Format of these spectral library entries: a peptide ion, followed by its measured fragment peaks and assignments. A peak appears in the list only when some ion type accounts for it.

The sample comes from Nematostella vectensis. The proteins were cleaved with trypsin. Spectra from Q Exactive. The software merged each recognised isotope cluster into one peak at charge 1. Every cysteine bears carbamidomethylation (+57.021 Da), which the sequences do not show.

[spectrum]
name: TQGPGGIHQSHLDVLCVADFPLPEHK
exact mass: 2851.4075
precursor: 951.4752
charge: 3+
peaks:
	2605.292;10 "y24-H2O"
	2566.291;24 "y23"
	2343.153;11 "b22"
	2242.090;11 "y19"
	2133.009;28 "b20"
	1985.942;53 "b19"
	1871.922;13 "y16-H2O"
	1700.811;56 "b16"
	1683.798;11 "b16-NH3"
	1540.780;73 "b15"
	1524.766;9 "y13"
	1522.769;17 "b15-H2O"
	1512.789;12 "a15"
	1427.703;100 "b14"
	1425.721;23 "y12"
	1409.683;15 "b14-H2O"
	1399.705;22 "a14"
	1328.633;81 "b13"
	1312.646;49 "y11"
	1312.173;12 "y24 2+"
	1295.610;21 "y11-NH3"
	1213.609;13 "b12"
	1152.603;38 "y10"
	1053.533;76 "y9"
	982.497;33 "y8"
	935.972;7 "b18 2+"
	900.452;11 "b17 2+"
	867.470;81 "y7"
	748.376;9 "b8"
	720.402;71 "y6"
	593.310;7 "b7-H2O"
	510.267;88 "y4"
	492.258;7 "y4-H2O"
	287.135;11 "b3"
	284.171;21 "y2"
	266.161;10 "y2-H2O"
	230.113;26 "b2"
Probability correct: 99%

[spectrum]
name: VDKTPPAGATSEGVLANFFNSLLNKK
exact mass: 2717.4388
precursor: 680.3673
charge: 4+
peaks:
	1881.999;28 "y17"
	1780.963;61 "y16"
	1693.922;51 "y15"
	1564.880;100 "y14"
	1547.846;11 "y14-NH3"
	1408.792;78 "y12"
	1295.703;44 "y11"
	1278.678;13 "y11-NH3"
	1224.673;71 "y10"
	1207.639;9 "y10-NH3"
	1110.635;25 "y9"
	963.562;52 "y8"
	938.489;7 "b10"
	920.481;16 "b10-H2O"
	837.443;36 "b9"
	819.434;9 "b9-H2O"
	816.492;37 "y7"
	766.406;26 "b8"
	754.432;9 "y13 2+"
	702.453;12 "y6"
	648.359;28 "y11 2+"
	615.418;9 "y5"
	555.819;4 "y9 2+"
	541.296;8 "b5"
	502.334;13 "y4"
	495.254;11 "int PPAGAT"
	444.247;16 "b4"
	394.209;7 "int PPAGA"
	389.253;15 "y3"
	383.707;8 "b8 2+"
	373.171;6 "int SEGV"
	345.176;11 "int DKT"
	343.197;9 "b3"
	299.171;8 "int LAN"
	286.141;4 "int EGV"
	274.102;12 "int SEG"
	270.181;10 "int GVL"
	266.148;6 "int PPA"
	244.129;11 "int DK"
	228.134;4 "int LN"
	226.118;16 "int PAG"
	217.082;10 "int SE"
	215.102;9 "b2"
	213.160;16 "int VL"
	189.087;12 "int TS"
	187.108;8 "a2"
Probability correct: 99%

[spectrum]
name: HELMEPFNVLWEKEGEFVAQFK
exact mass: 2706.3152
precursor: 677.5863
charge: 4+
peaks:
	1823.931;15 "y15"
	1709.879;10 "y14"
	1610.815;70 "y13"
	1497.735;75 "y12"
	1311.662;17 "y11"
	1182.617;3 "y10"
	1097.513;14 "b9"
	1054.522;28 "y9"
	1036.521;4 "y9-H2O"
	998.439;39 "b8"
	925.478;25 "y8"
	884.398;12 "b7"
	739.416;6 "y6"
	737.332;10 "b6"
	647.325;4 "y11-H2O 2+"
	640.274;100 "b5"
	622.258;4 "b5-H2O"
	591.813;19 "y10 2+"
	511.236;14 "b4"
	503.220;4 "int ELME"
	493.279;31 "y4"
	380.191;9 "b3"
	376.186;10 "int EFV"
	360.158;21 "b6-H2O 2+"
	359.171;23 "int PFN"
	316.130;4 "int WE"
	300.171;4 "int LW"
	294.181;17 "y2"
	288.135;3 "int WE-CO"
	277.118;12 "int EF"
	267.109;14 "b2"
	245.131;14 "int LM"
	217.137;18 "int LM-CO"
	213.159;5 "int VL"
Probability correct: 99%